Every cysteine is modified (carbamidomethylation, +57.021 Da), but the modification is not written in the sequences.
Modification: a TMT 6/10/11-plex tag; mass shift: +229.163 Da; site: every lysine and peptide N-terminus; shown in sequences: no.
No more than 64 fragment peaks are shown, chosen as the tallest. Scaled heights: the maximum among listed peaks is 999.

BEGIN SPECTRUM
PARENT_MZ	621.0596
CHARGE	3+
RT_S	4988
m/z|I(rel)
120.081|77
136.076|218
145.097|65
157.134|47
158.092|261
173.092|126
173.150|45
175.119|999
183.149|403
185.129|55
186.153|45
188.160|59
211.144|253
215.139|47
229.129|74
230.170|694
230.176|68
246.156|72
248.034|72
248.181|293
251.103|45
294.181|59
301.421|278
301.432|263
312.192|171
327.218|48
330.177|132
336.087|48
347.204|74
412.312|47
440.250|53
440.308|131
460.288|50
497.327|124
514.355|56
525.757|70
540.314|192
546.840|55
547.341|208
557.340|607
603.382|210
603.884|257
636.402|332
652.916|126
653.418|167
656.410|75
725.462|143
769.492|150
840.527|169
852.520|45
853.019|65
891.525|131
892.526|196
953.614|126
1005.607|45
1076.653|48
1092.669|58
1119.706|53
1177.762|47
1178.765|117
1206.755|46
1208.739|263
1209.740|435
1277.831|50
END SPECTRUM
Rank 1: PLGRPSALALVPLTAR
Confidence in the match: 99%
Other candidates: none close
Modifications: only the fixed ones
Chemical formula: C82[13C]4H150N23[15N]O21
Precursor error: +3.1 ppm
Intensity explained: 70%
Taxon: Mus musculus
Specificity: one end was not made by the enzyme
Order not fixed by the main ion series: P1-L2, P5-A7
Peak annotations: 175.119 [y1 +R], 246.156 [y2 +A], 347.204 [y3 +T], 460.288 [y4 +L], 557.340 [y5 +P], 656.410 [y6 +V], 769.492 [y7 +L], 840.527 [y8 +A], 953.614 [y9 +L], 1208.739 [y12 +PSA], 440.308 [b2 +PL], 497.327 [b3 +G], 1092.669 [b9], 546.840 [b9²⁺], 603.382 [b10²⁺ +L], 652.916 [b11²⁺ +V], 158.092 [y1-NH3], 229.129 [y2-NH3], 330.177 [y3-NH3], 540.314 [y5-NH3], 547.341 [y11-H2O²⁺], 636.402 [b4-NH3], 891.525 [b7-NH3], 412.312 [a2], 145.097 [internal TA-CO], 157.134 [internal AL-CO], 173.092 [internal TA], 183.149 [internal PL-CO], 185.129 [internal AL], 211.144 [internal PL], 215.139 [internal LT], 294.181 [internal PLT-H2O], 312.192 [internal PLT], 440.250 [internal PSALA], 230.170 [cleaved tag], 603.884 [b10²⁺+i], 653.418 [b11²⁺+i]

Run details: The sample under study is from Mus musculus. Conditions of this sample: run type: fraction series; material: hippocampus; time: 12 months of age; extract: RIPA-insoluble fraction (8 M urea, 2% SDS); tmt mix: wild type and N40K transgenic; fraction: 33. Proteolysis was carried out with trypsin. Run on Q Exactive HF, fragmented with HCD.